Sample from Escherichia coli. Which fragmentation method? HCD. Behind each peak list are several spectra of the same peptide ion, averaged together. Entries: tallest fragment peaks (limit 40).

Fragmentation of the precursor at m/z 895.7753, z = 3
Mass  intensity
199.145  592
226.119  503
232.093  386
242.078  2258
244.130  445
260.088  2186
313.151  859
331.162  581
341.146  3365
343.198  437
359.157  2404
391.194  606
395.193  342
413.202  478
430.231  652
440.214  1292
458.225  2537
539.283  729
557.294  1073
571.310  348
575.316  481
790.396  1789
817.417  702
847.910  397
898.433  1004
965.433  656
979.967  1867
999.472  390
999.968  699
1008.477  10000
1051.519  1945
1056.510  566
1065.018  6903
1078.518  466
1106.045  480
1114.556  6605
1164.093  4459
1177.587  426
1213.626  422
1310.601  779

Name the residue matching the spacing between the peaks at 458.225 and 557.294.
A difference of 99.069 is observed; it matches valine (V), residue mass 99.068.

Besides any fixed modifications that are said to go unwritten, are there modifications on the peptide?
No, none.

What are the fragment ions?
391.194: y3 | 575.316: y5 | 817.417: y7 | 1051.519: y9 | 1310.601: y12 | 790.396: y14²⁺ | 847.910: y15²⁺ | 898.433: y16²⁺ | 979.967: y17²⁺ | 1008.477: y18²⁺ | 1065.018: y19²⁺ | 1114.556: y20²⁺ | 1164.093: y21²⁺ | 1213.626: y22²⁺ | 260.088: b3 | 359.157: b4 | 458.225: b5 | 557.294: b6 | 244.130: y4-NH3²⁺ | 999.472: y18-H2O²⁺ | 999.968: y18-NH3²⁺ | 1056.510: y19-NH3²⁺ | 1106.045: y20-NH3²⁺ | 242.078: b3-H2O | 341.146: b4-H2O | 440.214: b5-H2O | 539.283: b6-H2O | 232.093: a3 | 331.162: a4 | 430.231: a5 | 199.145: int(VV) | 343.198: int(GSVV)

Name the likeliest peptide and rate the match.
DGSVVVLGYTDRIGSDAYNQALSER (almost certain, 99%)

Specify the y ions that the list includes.
y3, y5, y7, y9, y12, y14, y15, y16, y17, y18, y19, y20, y21 and y22.